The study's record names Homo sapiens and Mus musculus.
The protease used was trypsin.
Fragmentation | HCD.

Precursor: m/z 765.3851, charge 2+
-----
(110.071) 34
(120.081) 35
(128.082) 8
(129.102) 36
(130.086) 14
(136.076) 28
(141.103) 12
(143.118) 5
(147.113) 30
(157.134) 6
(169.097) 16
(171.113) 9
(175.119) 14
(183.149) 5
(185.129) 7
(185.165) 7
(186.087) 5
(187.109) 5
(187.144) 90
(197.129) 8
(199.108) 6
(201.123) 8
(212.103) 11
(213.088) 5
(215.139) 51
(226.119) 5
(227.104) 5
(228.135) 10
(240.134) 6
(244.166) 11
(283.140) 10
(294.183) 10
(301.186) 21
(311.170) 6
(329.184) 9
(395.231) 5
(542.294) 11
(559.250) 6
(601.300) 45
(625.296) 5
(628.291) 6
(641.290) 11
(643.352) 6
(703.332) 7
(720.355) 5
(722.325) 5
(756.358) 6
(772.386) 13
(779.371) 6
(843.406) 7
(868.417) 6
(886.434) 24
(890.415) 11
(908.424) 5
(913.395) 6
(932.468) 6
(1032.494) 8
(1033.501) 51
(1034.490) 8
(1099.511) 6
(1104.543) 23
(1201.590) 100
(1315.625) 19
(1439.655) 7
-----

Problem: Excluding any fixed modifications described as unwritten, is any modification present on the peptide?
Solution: Negative.

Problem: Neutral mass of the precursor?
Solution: With 1.00728 as the proton mass, (m/z − 1.00728) × 2 = 1528.756 Da.

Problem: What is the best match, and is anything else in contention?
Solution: TLNPAFNETFTFK
Confidence in the match: confident, 99%

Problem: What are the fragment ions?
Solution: 147.113 y(1)+, 294.183 y(2)+, 395.231 y(3)+, 542.294 y(4)+, 643.352 y(5)+, 772.386 y(6)+, 886.434 y(7)+, 1033.501 y(8)+, 1104.543 y(9)+, 1201.590 y(10)+, 601.300 y(10)++, 1315.625 y(11)+, 215.139 b(2)+, 329.184 b(3)+, 129.102 y(1)-H2O+, 130.086 y(1)-NH3+, 868.417 y(7)-H2O+, 197.129 b(2)-H2O+, 311.170 b(3)-H2O+, 187.144 a(2)+, 301.186 a(3)+, 141.103 PA-CO internal, 169.097 PA internal, 212.103 NP internal, 228.135 LN internal, 283.140 NPA internal, 559.250 PAFNE internal, 120.081 imm F

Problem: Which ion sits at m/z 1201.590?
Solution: m/z 1201.590, ion y(10)+, the last 10 residues (PAFNETFTFK), charge 1+.

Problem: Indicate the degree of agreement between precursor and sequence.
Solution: Taking 765.3854 as the calculated m/z, the error equals -0.4 ppm.